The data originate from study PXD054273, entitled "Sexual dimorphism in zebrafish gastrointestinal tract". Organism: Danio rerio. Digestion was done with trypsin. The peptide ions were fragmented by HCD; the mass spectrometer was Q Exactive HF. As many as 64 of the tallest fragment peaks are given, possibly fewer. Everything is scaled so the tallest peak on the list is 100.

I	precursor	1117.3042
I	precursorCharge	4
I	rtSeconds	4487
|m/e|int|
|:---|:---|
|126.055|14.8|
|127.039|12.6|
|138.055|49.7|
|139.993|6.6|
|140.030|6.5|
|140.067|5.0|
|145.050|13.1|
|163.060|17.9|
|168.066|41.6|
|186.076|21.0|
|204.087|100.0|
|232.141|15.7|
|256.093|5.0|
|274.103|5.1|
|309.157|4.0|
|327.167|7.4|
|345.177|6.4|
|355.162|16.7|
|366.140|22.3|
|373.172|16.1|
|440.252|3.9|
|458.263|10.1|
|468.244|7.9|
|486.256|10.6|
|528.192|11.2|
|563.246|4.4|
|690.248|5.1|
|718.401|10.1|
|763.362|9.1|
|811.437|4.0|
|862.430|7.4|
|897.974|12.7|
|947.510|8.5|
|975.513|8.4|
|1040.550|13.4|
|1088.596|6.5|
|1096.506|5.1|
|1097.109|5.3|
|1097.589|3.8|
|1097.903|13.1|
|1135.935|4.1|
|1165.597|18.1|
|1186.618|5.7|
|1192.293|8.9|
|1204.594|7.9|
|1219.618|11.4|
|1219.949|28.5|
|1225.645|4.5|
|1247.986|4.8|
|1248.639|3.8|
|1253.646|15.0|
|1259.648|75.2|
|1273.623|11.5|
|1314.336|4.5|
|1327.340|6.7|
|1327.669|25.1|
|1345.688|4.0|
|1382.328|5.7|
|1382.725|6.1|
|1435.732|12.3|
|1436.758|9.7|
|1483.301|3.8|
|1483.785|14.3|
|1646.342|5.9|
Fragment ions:
y2 +GR 232.141
y5 +SED 563.246
y7 +SL 763.362
y8 +V 862.430
y9 +I 975.513
y10 +L 1088.596
y11 +H 1225.645
y13^2 +PL 718.401
y17^2 897.974
y18^2 +V 947.510
y19^2 +W 1040.550
b3 +EGS 274.103
b4 +V 373.172
b5 +I 486.256
y26-H2O^2 1436.758
b3-H2O 256.093
b4-H2O 355.162
b5-H2O 468.244
a4 345.177
a5 458.263
HexNAc fragment oxonium 138.055
HexNAc-2H2O oxonium 168.066
HexNAc-H2O oxonium 186.076
HexNAc oxonium 204.087
HexHexNAc oxonium 366.140
Hex2HexNAc oxonium 528.192
Y1^3 1259.648
Y2^3 1327.340
int(PTQ-H2O) 309.157
int(PTQ) 327.167
int(IPTQ) 440.252
Y2^3+i 1327.669
Candidate: EGSVIPTQRPN(+892.32)TTLWVSSGQPLHLIVSLSEDGR
Conf.: highly likely
Mods: an N-glycan of composition HexNAc2Hex3 on N11
Monoisotopic mass: 4465.1759 Da
Precursor error: +2.6 ppm
Cleavages seen: 14 of 32
Protein: Lysosomal alpha-glucosidase isoform X1 (gaa2, A0A8M3AXU8)
Species: Danio rerio